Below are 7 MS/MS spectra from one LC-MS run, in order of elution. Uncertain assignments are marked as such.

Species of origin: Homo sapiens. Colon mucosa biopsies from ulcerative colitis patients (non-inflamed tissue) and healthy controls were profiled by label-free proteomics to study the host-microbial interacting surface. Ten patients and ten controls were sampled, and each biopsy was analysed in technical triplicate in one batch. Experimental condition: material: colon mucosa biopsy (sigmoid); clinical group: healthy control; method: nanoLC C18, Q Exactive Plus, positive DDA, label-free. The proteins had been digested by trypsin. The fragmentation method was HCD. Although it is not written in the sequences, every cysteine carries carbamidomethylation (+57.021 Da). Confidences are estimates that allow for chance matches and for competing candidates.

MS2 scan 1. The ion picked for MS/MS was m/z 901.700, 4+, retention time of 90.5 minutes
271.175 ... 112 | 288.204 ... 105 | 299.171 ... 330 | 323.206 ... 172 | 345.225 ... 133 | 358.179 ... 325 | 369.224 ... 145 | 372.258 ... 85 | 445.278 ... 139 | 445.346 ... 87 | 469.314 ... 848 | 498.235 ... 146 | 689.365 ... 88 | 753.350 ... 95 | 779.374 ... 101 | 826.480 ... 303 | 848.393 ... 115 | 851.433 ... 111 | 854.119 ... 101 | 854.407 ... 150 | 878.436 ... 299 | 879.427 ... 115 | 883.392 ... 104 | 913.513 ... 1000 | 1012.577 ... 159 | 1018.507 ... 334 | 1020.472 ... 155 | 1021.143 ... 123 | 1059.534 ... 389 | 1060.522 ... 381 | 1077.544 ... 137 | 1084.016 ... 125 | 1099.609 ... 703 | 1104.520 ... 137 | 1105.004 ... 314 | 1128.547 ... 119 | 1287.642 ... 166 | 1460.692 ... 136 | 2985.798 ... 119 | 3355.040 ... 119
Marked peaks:
y3 +PKK: 372.26
y4 +P: 469.31
y7 +TQQ: 826.48
y8 +S: 913.51
y9 +V: 1012.58
y10 +S: 1099.61
b8: 779.37
b9 +V: 878.44
b21++: 1104.52
int. PPK: 323.21
Putative IDs: {"STGEPLGHVPARMETTHSFGN[Deamidated]PSISVSTQQPPKK": "probable, 85%"}
Modifications: deamidation on N21
Backbone bonds with an ion: 9 of 33
Source protein: Lipoma-preferred partner (LPP, Q93052)
Location: 11-44
Organism: Homo sapiens

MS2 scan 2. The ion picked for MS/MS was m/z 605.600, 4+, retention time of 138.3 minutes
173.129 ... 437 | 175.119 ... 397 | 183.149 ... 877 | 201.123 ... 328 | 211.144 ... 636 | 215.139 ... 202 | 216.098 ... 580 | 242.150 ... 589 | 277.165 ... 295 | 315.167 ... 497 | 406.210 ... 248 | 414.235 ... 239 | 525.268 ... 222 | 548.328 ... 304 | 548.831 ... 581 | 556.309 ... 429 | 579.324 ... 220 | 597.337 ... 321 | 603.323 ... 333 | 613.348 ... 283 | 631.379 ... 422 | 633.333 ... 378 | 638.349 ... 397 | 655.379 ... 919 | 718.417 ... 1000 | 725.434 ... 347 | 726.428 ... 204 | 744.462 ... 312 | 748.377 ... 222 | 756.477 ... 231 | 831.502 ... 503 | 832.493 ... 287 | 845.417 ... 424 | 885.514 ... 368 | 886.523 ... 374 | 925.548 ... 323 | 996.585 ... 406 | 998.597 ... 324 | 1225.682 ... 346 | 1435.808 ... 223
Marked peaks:
y5: 597.34
y6 +K: 725.43
y8 +TV: 925.55
y9 +A: 996.59
y11 +TQ: 1225.68
y11++: 613.35
y13++ +PL: 718.42
b2 +LQ: 242.15
b5 +VTN: 556.31
b6 +V: 655.38
y2-NH3: 201.12
y5-H2O: 579.32
b6-NH3: 638.35
int. VTN: 315.17
int. VTNV: 414.24
Putative IDs: {"LQVTNVLSQPLTQATVKLEHAK picked at isotope +1": "probable, 90%"}
Modifications: none
Backbone bonds with an ion: 9 of 21
Source protein: Dolichyl-diphosphooligosaccharide--protein glycosyltransferase subunit 2 (RPN2, P04844)
Location: 290-311
Organism: Homo sapiens

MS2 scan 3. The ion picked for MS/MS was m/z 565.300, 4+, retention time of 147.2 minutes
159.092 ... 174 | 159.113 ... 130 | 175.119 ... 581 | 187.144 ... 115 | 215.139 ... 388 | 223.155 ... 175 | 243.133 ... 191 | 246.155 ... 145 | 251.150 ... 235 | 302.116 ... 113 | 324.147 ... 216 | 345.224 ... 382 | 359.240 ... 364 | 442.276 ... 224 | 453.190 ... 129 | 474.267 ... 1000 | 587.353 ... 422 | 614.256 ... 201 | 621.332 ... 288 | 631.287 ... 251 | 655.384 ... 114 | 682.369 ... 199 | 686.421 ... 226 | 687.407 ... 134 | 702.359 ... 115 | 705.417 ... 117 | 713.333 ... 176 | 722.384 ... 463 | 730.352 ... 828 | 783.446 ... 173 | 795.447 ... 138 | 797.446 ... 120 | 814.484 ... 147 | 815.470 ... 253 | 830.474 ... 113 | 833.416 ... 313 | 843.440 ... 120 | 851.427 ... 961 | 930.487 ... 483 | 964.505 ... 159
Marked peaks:
y1 +R: 175.12
y3 +AV: 345.22
y4 +E: 474.27
y5 +I: 587.35
y6 +V: 686.42
y7 +E: 815.47
y8 +D: 930.49
b2 +IE: 243.13
y7-H2O: 797.45
a2: 215.14
int. EWH: 453.19
Imm-W: 159.09
Putative IDs: {"IEWHLNAFSTKDEVIEAVR picked at isotope +1": "probable, 90%"}
Modifications: none
Backbone bonds with an ion: 8 of 18
Source protein: Collagen alpha-1(XIV) chain (COL14A1, Q05707)
Location: 208-226
Organism: Homo sapiens

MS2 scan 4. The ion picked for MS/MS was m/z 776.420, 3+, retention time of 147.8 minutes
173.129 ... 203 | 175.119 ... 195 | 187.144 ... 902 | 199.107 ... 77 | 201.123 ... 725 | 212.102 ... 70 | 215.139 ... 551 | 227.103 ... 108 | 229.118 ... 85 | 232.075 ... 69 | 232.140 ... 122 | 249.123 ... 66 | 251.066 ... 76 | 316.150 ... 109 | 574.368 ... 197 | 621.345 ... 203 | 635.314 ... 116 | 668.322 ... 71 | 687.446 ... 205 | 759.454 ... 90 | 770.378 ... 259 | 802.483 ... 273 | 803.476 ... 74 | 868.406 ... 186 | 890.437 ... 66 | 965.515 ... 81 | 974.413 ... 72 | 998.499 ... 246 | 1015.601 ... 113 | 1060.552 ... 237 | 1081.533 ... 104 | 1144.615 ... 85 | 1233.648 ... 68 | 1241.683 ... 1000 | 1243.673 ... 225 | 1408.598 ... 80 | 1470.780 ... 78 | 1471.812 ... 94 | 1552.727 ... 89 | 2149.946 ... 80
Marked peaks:
y1 +R: 175.12
y2 +G: 232.14
y5 +TLK: 574.37
y6 +I: 687.45
y7 +D: 802.48
y11: 1241.68
y11++: 621.35
b2 +TI: 215.14
a2: 187.14
int. LS-CO: 173.13
int. PE-CO: 199.11
int. LS: 201.12
int. PE: 227.10
int. DI: 229.12
int. LSN[Deamidated]: 316.15
int. PENVDI: 668.32
Putative IDs: {"TILSN[Deamidated]QTVDIPENVDITLKGR": "uncertain, 50%", "TILSNQ[Deamidated]TVDIPENVDITLKGR": "outside chance, 35%"}
Localization is not certain.
Source protein: Large ribosomal subunit protein uL6 (RPL9, P32969)
Location: 3-23
Organism: Homo sapiens

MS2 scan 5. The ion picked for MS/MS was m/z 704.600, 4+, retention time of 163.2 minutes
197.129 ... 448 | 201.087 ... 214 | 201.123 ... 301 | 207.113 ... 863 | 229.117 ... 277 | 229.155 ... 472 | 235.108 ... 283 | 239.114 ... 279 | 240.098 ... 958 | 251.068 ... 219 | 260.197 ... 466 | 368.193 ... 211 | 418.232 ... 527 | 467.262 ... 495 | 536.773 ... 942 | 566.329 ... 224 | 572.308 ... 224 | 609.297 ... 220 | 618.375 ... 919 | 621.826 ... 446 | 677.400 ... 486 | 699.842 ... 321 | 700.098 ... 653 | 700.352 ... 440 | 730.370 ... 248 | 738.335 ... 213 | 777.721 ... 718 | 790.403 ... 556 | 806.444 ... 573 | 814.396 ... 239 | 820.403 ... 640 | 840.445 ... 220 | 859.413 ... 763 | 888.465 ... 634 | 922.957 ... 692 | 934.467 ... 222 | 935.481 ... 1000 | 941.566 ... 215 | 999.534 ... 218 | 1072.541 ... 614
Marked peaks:
y5: 677.40
y6 +E: 806.44
y7 +E: 935.48
y8 +H: 1072.54
y8++: 536.77
y10++ +GL: 621.83
y15++: 922.96
y21+++: 820.40
b2-H2O: 239.11
b2-NH3: 240.10
b6-H2O: 609.30
b7-H2O: 738.34
prec-H2O++++: 699.84
prec-NH3++++: 700.10
int. EA: 201.09
int. VE-CO: 201.12
int. VE: 229.12
prec-NH3++++ isotope: 700.35
Putative IDs: {"QQVEAAETIKEETDGLHEELEFIR picked at isotope +1": "probable, 90%"}
Modifications: none
Backbone bonds with an ion: 7 of 23
Source protein: Microtubule-actin cross-linking factor 1, isoforms 6/7 (MACF1, O94854)
Location: 2169-2192
Organism: Homo sapiens

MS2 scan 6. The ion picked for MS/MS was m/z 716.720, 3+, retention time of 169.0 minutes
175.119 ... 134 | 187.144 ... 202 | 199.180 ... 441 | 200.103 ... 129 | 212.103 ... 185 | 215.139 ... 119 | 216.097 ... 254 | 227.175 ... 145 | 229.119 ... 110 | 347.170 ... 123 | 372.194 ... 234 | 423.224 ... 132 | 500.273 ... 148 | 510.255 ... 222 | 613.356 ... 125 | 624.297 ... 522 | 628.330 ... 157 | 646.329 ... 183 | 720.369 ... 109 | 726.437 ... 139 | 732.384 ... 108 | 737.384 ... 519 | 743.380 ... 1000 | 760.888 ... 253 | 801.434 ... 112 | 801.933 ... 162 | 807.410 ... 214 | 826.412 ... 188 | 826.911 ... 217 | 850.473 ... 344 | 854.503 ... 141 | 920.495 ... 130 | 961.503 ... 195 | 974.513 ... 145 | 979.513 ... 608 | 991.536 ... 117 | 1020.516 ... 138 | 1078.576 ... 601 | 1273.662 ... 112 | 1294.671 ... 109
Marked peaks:
y3 +FEK: 423.22
y4 +S: 510.26
y5 +N: 624.30
y6 +L: 737.38
y7 +L: 850.47
y8 +E: 979.51
y9 +V: 1078.58
y11 +SQ[Deamidated]: 1294.67
y16++: 961.50
b2 +LI: 227.18
b5 +KEE: 613.36
b6 +L: 726.44
b7 +Q: 854.50
y6-NH3: 720.37
a2: 199.18
int. QS: 216.10
int. Q[Deamidated]V: 229.12
int. IKEE: 500.27
Putative IDs: {"LIKEELQSQ[Deamidated]VELLNSFEK": "favoured, 80%", "LIKEELQSQVELLNSFEK picked at isotope +1": "outside chance, 15%"}
Source protein: Tripeptidyl-peptidase 2 (TPP2, P29144)
Location: 169-186
Organism: Homo sapiens

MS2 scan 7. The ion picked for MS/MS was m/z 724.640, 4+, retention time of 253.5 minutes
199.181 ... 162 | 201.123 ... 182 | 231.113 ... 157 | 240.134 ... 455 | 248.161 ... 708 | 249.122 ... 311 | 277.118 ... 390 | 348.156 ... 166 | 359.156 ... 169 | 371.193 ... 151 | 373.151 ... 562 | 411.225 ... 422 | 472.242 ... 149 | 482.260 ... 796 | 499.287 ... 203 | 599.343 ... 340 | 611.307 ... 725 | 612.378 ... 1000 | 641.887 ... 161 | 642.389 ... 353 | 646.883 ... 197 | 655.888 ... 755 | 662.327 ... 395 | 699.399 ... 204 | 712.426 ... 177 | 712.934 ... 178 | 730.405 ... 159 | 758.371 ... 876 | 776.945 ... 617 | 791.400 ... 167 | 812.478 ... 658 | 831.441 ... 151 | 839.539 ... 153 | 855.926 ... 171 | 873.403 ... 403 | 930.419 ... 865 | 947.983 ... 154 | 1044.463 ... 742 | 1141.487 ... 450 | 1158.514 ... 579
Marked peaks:
y2 +TK: 248.16
y3 +Y: 411.23
y4 +A: 482.26
y5 +E: 611.31
y6 +F: 758.37
y7 +D: 873.40
y8 +G: 930.42
y9 +N: 1044.46
y10 +N: 1158.51
b4: 499.29
b5 +I: 612.38
b7 +KV: 839.54
b10++ +TEQ: 599.34
b11++ +L: 655.89
b12++ +I: 712.43
b13++ +E: 776.95
b14++ +A: 812.48
y10-NH3: 1141.49
b2-NH3: 240.13
b11-H2O++: 646.88
int. VT: 201.12
int. FE-CO: 249.12
int. FE: 277.12
int. FEA: 348.16
int. TEQ: 359.16
int. QEI: 371.19
int. TEQL: 472.24
b12++ isotope: 712.93
Putative IDs: {"KQEIIKVTEQLIEAINNGDFEAYTK picked at isotope +1": "probable, 90%"}
Modifications: none
Backbone bonds with an ion: 17 of 24
Source protein: Calcium/calmodulin-dependent protein kinase type II subunit delta (CAMK2D, Q13557)
Location: 347-371
Organism: Homo sapiens